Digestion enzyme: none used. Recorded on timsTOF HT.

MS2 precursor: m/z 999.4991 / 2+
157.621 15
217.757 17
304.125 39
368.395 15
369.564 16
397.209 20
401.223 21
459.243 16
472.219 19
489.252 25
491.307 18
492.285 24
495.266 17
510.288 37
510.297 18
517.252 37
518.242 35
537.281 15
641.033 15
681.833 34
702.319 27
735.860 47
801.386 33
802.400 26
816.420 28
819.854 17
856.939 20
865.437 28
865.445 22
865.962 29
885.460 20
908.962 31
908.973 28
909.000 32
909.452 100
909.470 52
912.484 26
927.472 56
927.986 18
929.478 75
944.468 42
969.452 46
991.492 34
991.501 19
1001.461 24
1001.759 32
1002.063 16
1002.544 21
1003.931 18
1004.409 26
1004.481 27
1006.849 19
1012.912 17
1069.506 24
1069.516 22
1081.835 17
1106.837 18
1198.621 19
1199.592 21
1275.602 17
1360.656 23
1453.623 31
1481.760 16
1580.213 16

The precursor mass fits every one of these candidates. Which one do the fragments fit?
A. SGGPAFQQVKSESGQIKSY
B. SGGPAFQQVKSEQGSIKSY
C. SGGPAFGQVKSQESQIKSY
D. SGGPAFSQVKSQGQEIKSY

The answer is C, SGGPAFGQVKSQESQIKSY. b and y ions matched: 8 for A, 7 for B, 11 for C and 7 for D.

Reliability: firm
Fragment annotation: y3 at 397.209 | y4 at 510.288 | y9 at 1069.516 | y13 at 1481.760 | y17^2 at 927.472 | b8 at 702.319 | b9 at 801.386 | b10 at 929.478 | b14 at 1360.656 | b17^2 at 865.445 | b18^2 at 908.962 | y4-H2O at 492.285 | b15-H2O^2 at 735.860 | b17-NH3^2 at 856.939